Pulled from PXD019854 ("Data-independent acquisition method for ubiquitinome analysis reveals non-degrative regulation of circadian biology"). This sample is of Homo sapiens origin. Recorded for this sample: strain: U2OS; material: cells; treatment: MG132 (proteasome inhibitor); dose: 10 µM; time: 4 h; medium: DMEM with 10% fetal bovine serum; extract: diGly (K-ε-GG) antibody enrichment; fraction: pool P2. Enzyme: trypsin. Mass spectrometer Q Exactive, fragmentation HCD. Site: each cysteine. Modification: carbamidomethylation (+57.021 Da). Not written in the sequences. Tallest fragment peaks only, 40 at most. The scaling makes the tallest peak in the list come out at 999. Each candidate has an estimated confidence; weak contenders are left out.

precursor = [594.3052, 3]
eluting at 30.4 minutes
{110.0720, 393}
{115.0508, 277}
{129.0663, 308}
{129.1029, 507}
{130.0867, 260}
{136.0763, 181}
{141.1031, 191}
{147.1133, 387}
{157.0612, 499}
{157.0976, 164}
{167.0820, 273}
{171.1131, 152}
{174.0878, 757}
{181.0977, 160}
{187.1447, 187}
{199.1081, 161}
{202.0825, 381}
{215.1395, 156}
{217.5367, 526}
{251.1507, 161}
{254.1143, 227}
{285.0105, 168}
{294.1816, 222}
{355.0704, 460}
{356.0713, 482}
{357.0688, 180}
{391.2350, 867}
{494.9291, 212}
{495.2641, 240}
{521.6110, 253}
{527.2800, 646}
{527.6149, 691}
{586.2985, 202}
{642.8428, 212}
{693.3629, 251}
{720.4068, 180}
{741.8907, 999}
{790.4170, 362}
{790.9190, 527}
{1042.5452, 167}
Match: NSPPTLEGQHSK(gg)PFK - very high
Modifications: a diglycine remnant of ubiquitin on K12
Chemical formula: C78H121N23O25
Share of listed intensity explained: 68%
Protein: Serine/threonine-protein kinase 25 (STK25, O00506)
Protein positions: 230-244
Species: Homo sapiens
Observed mass: 1779.894 Da
Order taken from the database: N1-S2, G8-H10, S11-K12
What each peak is:
| m/z | ion |
|---|---|
| 110.07 | immonium H |
| 129.10 | y1-H2O |
| 130.09 | y1-NH3 |
| 147.11 | y1 |
| 171.11 | PT-CO internal |
| 174.09 | a2 |
| 181.10 | PT-H2O internal |
| 187.14 | TL-CO internal |
| 199.11 | PT internal |
| 202.08 | b2 |
| 215.14 | TL internal |
| 294.18 | y2 |
| 391.24 | y3 |
| 494.93 | y12+++ |
| 495.26 | y12+++ 13C |
| 527.28 | y13+++ |
| 527.61 | y13+++ 13C |
| 586.30 | y9++ |
| 642.84 | y10++ |
| 693.36 | y11++ |
| 720.41 | y5 |
| 741.89 | y12++ |
| 790.42 | y13++ |
| 790.92 | y13++ 13C |
| 1042.55 | y8 |